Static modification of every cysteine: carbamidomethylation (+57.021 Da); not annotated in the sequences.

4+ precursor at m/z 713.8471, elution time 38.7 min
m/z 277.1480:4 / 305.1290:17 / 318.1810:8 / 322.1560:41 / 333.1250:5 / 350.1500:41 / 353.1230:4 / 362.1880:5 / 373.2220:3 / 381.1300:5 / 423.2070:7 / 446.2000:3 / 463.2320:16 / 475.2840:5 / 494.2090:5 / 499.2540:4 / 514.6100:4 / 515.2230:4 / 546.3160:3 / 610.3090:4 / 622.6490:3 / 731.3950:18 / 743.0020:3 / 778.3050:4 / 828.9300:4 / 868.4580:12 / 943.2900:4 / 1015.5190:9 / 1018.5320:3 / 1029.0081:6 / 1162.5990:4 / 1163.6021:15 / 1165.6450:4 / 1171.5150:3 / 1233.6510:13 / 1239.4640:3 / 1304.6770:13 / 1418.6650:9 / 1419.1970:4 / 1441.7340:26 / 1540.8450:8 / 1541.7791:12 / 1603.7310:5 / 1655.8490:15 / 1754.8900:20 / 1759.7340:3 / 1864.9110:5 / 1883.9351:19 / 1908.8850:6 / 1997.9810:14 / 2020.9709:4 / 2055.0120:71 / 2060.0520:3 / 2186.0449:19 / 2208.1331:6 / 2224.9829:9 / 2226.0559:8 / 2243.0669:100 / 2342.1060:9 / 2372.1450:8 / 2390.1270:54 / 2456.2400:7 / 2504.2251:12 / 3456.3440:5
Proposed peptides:
* WYLFGMGNEVDVHAAFFHGQALTNK | 99%
PTMs: none
Molecular formula: C133H186N34O35S
Calculated monoisotopic mass: 2851.3541 Da
Precursor error: +1.8 ppm
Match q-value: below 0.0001
Organism: Homo sapiens
Order not fixed by the main ion series: W1-Y2, D11-V12, G19-Q20, L22-K25
Interpreted peaks:
318.1810 → internal LFG
322.1560 → a2
350.1500 → b2
463.2320 → b3
475.2840 → y4
546.3160 → y5
610.3090 → b4
731.3950 → y7
868.4580 → y8
1015.5190 → y9
1162.5990 → y10
1233.6510 → y11
1304.6770 → y12
1441.7340 → y13
1655.8490 → y15
1754.8900 → y16
1883.9351 → y17
1997.9810 → y18
2055.0120 → y19
2186.0449 → y20
2226.0559 → y21-17
2243.0669 → y21
2372.1450 → y22-18
2390.1270 → y22

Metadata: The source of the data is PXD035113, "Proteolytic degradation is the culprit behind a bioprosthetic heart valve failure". The sample was obtained from Homo sapiens. Protein cleavage by trypsin. The experiment used maXis as its mass spectrometer.